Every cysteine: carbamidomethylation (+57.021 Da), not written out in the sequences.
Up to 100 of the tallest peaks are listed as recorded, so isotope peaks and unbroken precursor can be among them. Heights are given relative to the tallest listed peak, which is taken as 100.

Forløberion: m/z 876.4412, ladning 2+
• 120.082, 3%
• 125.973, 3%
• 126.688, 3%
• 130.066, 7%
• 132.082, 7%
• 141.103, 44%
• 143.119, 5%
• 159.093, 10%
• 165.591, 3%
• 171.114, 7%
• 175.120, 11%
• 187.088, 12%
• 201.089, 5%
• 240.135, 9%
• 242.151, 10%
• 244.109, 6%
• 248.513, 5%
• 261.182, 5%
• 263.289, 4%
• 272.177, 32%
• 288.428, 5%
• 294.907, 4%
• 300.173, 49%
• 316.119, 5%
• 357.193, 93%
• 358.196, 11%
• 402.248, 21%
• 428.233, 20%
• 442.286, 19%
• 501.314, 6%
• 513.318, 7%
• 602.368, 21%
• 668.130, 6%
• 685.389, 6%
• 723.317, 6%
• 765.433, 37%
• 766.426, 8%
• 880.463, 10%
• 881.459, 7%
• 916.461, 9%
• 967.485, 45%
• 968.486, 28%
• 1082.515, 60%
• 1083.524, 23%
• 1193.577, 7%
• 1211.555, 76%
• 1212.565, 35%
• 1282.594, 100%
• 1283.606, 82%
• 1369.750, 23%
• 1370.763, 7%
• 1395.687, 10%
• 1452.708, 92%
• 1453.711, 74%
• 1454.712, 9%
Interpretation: LWGLAEDSDYTVQVR
Conf.: firm, 99%
PTMs: none; Molecular formula: C78H118N20O26; Error: +8.7 ppm; Bond coverage: 12 of 14; Source protein: Fibronectin type III domain-containing protein 4 (FNDC4, Q9H6D8); Location: 105-119; Organism: Homo sapiens; Precursor neutral mass: 1750.868 Da; Residues whose order the peaks leave open: L1-W2, Q13-V14
Fragment matches: 175.12: y1 | 402.25: y3 | 501.31: y4 | 602.37: y5 | 765.43: y6 | 880.46: y7 | 967.49: y8 | 1082.52: y9 | 1211.56: y10 | 1282.59: y11 | 1395.69: y12 | 1452.71: y13 | 300.17: b2 | 357.19: b3 | 272.18: a2 | 143.12: internal GL-28 | 171.11: internal GL | 201.09: internal AE | 242.15: internal GLA | 244.11: internal WG | 428.23: internal WGLA | 159.09: immonium W | 358.20: b3 M+1 | 968.49: y8 M+1 | 1083.52: y9 M+1 | 1212.57: y10 M+1 | 1283.61: y11 M+1 | 1453.71: y13 M+1 | 1454.71: y13 M+2

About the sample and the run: This one is from Homo sapiens. How were the ions fragmented? By HCD.